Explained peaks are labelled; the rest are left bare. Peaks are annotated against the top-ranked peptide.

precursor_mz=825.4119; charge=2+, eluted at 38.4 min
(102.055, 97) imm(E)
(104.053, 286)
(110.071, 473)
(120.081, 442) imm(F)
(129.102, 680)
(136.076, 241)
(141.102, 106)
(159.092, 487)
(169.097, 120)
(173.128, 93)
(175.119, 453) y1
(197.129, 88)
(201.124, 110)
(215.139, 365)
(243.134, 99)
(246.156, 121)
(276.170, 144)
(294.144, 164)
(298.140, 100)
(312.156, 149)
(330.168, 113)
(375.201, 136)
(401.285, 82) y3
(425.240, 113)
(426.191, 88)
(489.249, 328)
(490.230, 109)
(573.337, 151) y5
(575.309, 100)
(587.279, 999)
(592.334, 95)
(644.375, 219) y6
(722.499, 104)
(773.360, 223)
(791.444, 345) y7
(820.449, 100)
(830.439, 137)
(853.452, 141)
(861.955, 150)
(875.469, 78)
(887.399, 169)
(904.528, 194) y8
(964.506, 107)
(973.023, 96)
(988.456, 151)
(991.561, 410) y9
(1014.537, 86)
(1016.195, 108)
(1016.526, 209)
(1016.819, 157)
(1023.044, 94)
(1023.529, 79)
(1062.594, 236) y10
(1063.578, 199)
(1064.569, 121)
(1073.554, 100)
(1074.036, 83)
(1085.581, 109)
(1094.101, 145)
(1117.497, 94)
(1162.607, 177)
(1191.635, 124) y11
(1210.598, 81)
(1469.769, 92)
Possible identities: {"AGTGGDEASLFAGDLLR": 0.99}
Modified residues: none
Error: +2.2 ppm
Bonds covered: 9 of 16
Species: Akkermansia muciniphila
Precursor neutral mass: 1648.809 Da
Residues whose order the peaks leave open: A1-D6, G13-D14
Probable second peptide in the scan: EISIFKPSDRIGKPYIQVDPKKIVGVVETNWPDEAR/5 at m/z 825.65, with 243.134 (b2); 246.156 (y2); 330.168 (b3); 375.201 (y3); 490.230 (y4); 587.279 (y5); 773.360 (y6); 887.399 (y7); 988.456 (y8); 1117.497 (y9)

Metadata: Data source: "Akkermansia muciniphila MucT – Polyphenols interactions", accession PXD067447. Source species: Akkermansia muciniphila ATCC BAA-835. Sample conditions: strain: MucT (ATCC BAA-835); material: cells; medium: basal medium; treatment: vehicle control; time: 12 h. The peptides come from proteins digested with trypsin. Which instrument and fragmentation? Orbitrap Exploris 480 and HCD.